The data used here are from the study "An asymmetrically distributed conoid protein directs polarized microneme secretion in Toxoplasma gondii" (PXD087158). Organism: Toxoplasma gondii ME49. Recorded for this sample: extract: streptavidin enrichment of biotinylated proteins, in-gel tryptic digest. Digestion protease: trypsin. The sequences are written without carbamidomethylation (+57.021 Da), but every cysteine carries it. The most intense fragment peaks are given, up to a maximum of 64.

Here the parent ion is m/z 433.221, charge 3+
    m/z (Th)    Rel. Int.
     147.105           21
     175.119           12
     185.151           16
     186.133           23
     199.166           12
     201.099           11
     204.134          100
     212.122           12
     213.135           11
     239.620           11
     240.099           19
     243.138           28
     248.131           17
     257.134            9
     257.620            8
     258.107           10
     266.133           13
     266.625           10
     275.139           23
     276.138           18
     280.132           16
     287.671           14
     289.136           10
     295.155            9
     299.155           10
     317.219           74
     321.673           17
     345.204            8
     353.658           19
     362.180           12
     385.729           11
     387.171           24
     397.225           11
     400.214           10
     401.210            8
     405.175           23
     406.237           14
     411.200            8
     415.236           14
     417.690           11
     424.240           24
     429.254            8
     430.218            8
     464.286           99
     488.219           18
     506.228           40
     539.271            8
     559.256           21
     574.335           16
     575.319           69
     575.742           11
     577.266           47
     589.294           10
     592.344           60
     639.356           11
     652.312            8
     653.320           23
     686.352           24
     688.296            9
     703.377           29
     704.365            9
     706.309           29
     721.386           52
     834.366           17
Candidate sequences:
1. M(ox)KETAEQFLGK: 0.99
Mods: oxidation on M1
Chemical formula: C56H92N14O19S
Matched intensity: 61%
Cleavages seen: 8 of 10
Protein match: Chaperonin protein BiP (TGME49_311720, A0A125YJG5)
Location: 162-172
Organism: Toxoplasma gondii
Observed mass: 1296.641 Da
Order taken from the database: M1-K2, G10-K11
Fragment matches:
* 204.134 = y2
* 464.286 = y4
* 317.219 = y3
* 575.319 = y5-NH3
* 592.344 = y5
* 721.386 = y6
* 577.266 = b5
* 506.228 = b4
* 703.377 = y6-H2O
* 706.309 = b6
* 387.171 = b3-H2O
* 405.175 = b3
* 559.256 = b5-H2O
* 240.099 = EQ-H2O internal
* 353.658 = b6++
* 488.219 = b4-H2O
* 276.138 = b2
* 834.366 = b7
* 280.132 = b5-H2O++
* 417.690 = b7++
* 258.107 = EQ internal
* 289.136 = b5++
* 704.365 = y6-NH3
* 688.296 = b6-H2O